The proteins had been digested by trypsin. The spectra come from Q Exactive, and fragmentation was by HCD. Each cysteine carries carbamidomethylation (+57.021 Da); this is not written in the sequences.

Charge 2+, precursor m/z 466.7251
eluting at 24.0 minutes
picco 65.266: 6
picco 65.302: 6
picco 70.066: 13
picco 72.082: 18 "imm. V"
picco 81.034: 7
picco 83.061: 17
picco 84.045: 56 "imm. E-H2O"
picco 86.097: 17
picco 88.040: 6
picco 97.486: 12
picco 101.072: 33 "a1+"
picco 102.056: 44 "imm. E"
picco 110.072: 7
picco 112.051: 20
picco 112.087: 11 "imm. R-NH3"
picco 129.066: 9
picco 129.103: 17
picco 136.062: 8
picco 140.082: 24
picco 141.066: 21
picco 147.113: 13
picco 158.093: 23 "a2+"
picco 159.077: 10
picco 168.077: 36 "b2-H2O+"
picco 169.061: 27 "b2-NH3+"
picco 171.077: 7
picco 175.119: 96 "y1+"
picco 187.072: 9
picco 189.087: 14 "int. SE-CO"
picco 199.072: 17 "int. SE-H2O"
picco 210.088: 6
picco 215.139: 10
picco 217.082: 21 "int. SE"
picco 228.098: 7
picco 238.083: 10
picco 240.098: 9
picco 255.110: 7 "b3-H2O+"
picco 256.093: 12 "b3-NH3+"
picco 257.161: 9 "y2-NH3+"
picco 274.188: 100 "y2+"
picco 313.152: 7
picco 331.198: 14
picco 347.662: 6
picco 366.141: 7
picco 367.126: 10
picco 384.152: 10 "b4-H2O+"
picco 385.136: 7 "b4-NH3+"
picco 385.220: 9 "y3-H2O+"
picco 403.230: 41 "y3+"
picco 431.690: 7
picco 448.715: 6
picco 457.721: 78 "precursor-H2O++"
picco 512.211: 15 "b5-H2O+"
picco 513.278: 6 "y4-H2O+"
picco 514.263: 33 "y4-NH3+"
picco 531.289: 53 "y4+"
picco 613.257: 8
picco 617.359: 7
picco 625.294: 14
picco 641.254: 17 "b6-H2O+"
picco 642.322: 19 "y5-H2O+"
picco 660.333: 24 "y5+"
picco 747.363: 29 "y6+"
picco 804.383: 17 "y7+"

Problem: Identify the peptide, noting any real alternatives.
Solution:
1. QGSEQEVR: 0.99

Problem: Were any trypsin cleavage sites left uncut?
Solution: No site was missed.

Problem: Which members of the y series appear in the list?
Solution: y1, y2, y3, y4, y5, y6 and y7.